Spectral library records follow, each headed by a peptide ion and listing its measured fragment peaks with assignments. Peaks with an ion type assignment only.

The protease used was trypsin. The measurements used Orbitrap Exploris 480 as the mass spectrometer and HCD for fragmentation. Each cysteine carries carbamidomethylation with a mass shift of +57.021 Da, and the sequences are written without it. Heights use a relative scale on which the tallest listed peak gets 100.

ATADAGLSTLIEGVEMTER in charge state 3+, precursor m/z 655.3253
102.055 19 Imm-E
145.097 16 a2
155.081 10 b2-H2O
173.092 22 b2
175.119 14 y1
187.072 6 AD internal
215.139 8 TL internal
226.118 10 b3-H2O
229.118 5 VE internal
243.133 11 IE internal
304.161 8 y2
359.156 7 b4
405.208 18 y3
536.249 33 y4
582.287 7 b7-H2O
600.299 13 b7
647.279 7 y5-H2O
665.291 56 y5
669.315 5 b8-H2O
764.362 19 y6
770.368 19 b9-H2O
788.378 9 b9
821.381 100 y7
883.451 19 b10-H2O
901.464 11 b10
932.417 9 y8-H2O
950.424 83 y8
1063.508 28 y9
1364.671 5 y12
Match confidence: 99%

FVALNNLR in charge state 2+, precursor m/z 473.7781
120.081 99 Imm-F
143.118 37 VA-CO internal
158.092 5 y1-NH3
171.112 11 VA internal
175.119 15 y1
219.149 65 a2
247.144 20 b2
318.181 7 b3
516.288 12 y4
629.372 17 y5
700.409 100 y6
799.479 8 y7
Match confidence: 99%

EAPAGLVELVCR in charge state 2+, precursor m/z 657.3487
102.055 16 a1
141.102 27 AP-CO internal
169.097 34 AP internal
173.091 22 a2
175.119 21 y1
201.086 13 b2
226.118 30 PAG internal
280.130 14 b3-H2O
335.149 18 y2
339.203 33 PAGL internal
351.167 12 b4-H2O
408.186 25 b5-H2O
434.217 14 y3
438.271 15 PAGLV internal
547.301 25 y4
557.307 92 y10^2
676.344 69 y5
775.412 100 y6
888.496 25 y7
945.518 87 y8
1016.554 43 y9
1113.612 35 y10
Match confidence: 99%